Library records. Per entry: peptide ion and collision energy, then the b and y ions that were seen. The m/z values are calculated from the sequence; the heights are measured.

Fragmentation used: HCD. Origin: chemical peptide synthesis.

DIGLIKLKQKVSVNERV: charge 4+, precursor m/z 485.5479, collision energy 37
229.118 150 b2+
274.187 110 y2+
286.140 60 b3+
403.230 60 y3+
465.772 50 y8++
476.628 70 y12+++
514.323 90 y13+++
517.273 330 y4+
529.801 30 y9++
552.017 20 y14+++
571.024 260 y15+++
593.849 140 y10++
616.341 170 y5+
650.391 180 y11++
703.373 999 y6+
714.438 270 y12++
770.980 110 y13++
802.442 390 y7+
930.537 140 y8+
1058.595 100 y9+
1186.690 30 y10+
1299.774 10 y11+

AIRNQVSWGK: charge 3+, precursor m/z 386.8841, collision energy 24
147.113 50 y1+
185.128 50 b2+
204.134 280 y2+
228.140 20 b4++
239.126 30 y4++
292.169 150 b5++
341.230 20 b3+
341.703 10 b6++
385.219 20 b7++
390.214 160 y3+
455.272 100 b4+
477.246 999 y4+
487.762 490 y8++
544.304 170 y9++
576.314 140 y5+
583.331 519 b5+
682.399 30 b6+

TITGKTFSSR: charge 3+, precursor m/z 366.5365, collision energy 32
175.119 80 y1+
215.139 80 b2+
262.151 30 y2+
349.183 180 y3+
363.201 70 y6++
391.711 70 y7++
442.235 150 y8++
496.251 460 y4+
597.299 999 y5+
725.394 90 y6+
782.416 100 y7+
883.463 30 y8+

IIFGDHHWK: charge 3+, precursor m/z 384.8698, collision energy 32
147.113 729 y1+
227.175 420 b2+
235.629 40 y3++
304.159 360 y4++
333.192 859 y2+
361.672 150 y5++
390.183 490 y6++
463.717 809 y7++
470.251 939 y3+
520.259 50 y8++
607.310 619 y4+
722.337 150 y5+
779.358 999 y6+
926.427 360 y7+

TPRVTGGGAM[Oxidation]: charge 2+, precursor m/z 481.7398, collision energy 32
166.053 999 y1+
237.090 150 y2+
294.112 50 y3+
351.133 20 y4+
355.209 50 b3+
399.217 40 b9++
408.155 20 y5+
431.216 20 y9++
454.277 30 b4+
555.325 60 b5+
612.346 50 b6+
669.368 100 b7+
726.389 410 b8+
764.372 20 y8+
797.426 470 b9+
861.425 20 y9+

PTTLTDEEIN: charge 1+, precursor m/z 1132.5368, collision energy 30
199.108 240 b2+
300.155 549 b3+
413.239 400 b4+
514.287 240 b5+
629.314 539 b6+
758.357 440 b7+
887.399 999 b8+
1000.483 290 b9+

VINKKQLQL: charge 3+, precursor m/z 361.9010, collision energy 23
132.102 240 y1+
213.160 190 b2+
260.160 30 y2+
315.203 40 y5++
327.203 20 b3+
356.229 230 b6++
379.250 20 y6++
412.771 20 b7++
436.272 649 y7++
476.801 70 b8++
492.814 999 y8++
629.398 60 y5+
711.451 20 b6+
757.493 40 y6+
871.536 20 y7+

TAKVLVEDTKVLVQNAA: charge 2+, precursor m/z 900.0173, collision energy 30
161.092 70 y2+
173.092 30 b2+
275.135 110 y3+
301.187 300 b3+
400.255 999 b4+
403.194 210 y4+
502.262 60 y5+
513.340 509 b5+
592.848 30 b11++
612.408 460 b6+
615.346 50 y6+
698.924 50 b13++
714.414 40 y7+
741.451 120 b7+
762.953 90 b14++
813.975 60 y15++
819.975 110 b15++
842.509 60 y8+
855.493 170 b16++
856.477 150 b8+
943.557 130 y9+
957.525 80 b9+
1058.584 120 y10+
1085.620 110 b10+
1184.688 180 b11+
1187.627 260 y11+
1286.695 260 y12+
1297.773 230 b12+
1396.841 230 b13+
1399.779 260 y13+
1498.848 110 y14+
1524.900 50 b14+

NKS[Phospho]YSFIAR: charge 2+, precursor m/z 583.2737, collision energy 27
175.119 260 y1+
243.145 899 b2+
246.156 230 y2+
359.240 140 y3+
410.144 60 b3+
506.309 250 y4+
526.252 739 y8++
593.341 549 y5+
756.404 999 y6+
920.391 30 b7+
923.402 979 y7+

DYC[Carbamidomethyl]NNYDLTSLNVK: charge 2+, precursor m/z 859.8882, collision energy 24
147.113 220 y1+
246.181 210 y2+
279.098 230 b2+
360.224 539 y3+
439.128 430 b3+
473.308 230 y4+
553.171 70 b4+
560.340 679 y5+
640.828 10 y11++
661.388 799 y6+
667.214 290 b5+
720.843 819 y12++
774.472 380 y7+
802.375 40 y13++
830.277 230 b6+
889.499 999 y8+
945.304 50 b7+
1052.562 559 y9+
1058.388 50 b8+
1159.436 50 b9+
1166.605 350 y10+
1280.648 500 y11+
1359.552 10 b11+
1440.679 130 y12+
1473.595 10 b12+
1572.663 30 b13+

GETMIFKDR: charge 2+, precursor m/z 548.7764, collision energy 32
175.119 610 y1+
187.071 368 b2+
288.119 463 b3+
290.146 95 y2+
339.700 105 y5++
405.221 147 y6++
418.241 168 y3+
419.159 84 b4+
455.744 305 y7++
520.266 179 y8++
565.309 999 y4+
678.393 757 y5+
809.434 389 y6+
910.482 326 y7+
922.434 63 b8+

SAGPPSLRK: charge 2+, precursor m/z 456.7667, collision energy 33
147.113 90 y1+
159.076 180 b2+
216.098 90 b3+
300.695 90 y5++
303.214 20 y2+
349.221 490 y6++
377.732 350 y7++
413.251 70 y8++
416.298 20 y3+
503.330 100 y4+
600.383 999 y5+
697.436 210 y6+
754.457 370 y7+
825.494 20 y8+

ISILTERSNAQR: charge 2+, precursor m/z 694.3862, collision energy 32
175.119 999 y1+
201.123 250 b2+
366.199 250 y6++
1213.654 250 b11+

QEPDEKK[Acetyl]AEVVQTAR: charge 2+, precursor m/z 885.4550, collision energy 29
175.119 60 y1+
258.108 60 b2+
347.204 50 y3+
475.262 70 y4+
574.331 100 y5+
586.343 60 y10++
650.865 140 y11++
673.399 90 y6+
756.904 999 y13++
802.442 150 y7+
821.426 20 y14++
873.479 390 y8+
1043.584 320 y9+
1171.679 120 y10+
1300.722 60 y11+
1512.802 160 y13+